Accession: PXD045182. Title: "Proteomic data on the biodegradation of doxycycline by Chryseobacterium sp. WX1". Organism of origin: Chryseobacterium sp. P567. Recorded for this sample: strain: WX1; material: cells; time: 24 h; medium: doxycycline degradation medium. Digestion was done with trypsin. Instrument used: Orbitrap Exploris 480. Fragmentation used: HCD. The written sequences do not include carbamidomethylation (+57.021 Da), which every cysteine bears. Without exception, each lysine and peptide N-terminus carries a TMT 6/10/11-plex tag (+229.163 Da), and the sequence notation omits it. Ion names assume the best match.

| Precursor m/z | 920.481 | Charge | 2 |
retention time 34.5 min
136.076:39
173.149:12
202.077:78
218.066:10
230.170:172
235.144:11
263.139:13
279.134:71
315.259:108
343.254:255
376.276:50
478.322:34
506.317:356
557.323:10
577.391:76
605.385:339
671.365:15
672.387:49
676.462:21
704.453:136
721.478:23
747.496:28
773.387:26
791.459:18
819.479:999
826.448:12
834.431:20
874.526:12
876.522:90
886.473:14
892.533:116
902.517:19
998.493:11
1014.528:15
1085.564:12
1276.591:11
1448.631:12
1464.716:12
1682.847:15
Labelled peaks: 376.276 (y1+) | 826.448 (y5+) | 773.387 (b5+) | 886.473 (b6+) | 1014.528 (b7+) | 1085.564 (b8+) | 1464.716 (b11+) | 136.076 (immonium Y) | 230.170 (whole tag)
Suggested sequence: GVEEEIQAYTDK
Chance of being right: 0.55
Competing matches: none of these (confidence 0.45)
Observed mass: 1838.947 Da